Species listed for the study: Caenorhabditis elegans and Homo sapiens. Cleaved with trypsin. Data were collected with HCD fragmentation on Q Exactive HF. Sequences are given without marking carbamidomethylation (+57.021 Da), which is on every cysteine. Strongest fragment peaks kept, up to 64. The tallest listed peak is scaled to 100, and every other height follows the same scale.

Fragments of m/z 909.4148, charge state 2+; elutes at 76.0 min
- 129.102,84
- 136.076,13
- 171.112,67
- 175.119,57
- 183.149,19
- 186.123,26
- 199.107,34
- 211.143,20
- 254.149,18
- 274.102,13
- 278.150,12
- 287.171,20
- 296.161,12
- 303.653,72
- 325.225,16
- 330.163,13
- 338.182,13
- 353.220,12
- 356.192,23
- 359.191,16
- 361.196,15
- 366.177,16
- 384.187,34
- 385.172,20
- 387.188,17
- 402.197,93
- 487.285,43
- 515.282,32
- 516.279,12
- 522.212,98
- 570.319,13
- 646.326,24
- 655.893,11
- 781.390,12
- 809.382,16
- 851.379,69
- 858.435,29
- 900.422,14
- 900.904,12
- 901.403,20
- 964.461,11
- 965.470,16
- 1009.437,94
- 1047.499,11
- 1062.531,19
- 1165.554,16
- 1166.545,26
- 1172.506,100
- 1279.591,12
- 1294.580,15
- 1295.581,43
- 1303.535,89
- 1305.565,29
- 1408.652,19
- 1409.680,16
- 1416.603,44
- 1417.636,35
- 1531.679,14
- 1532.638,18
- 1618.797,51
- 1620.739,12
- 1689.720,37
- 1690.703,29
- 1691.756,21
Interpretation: not identified
Measured neutral mass: 1816.815 Da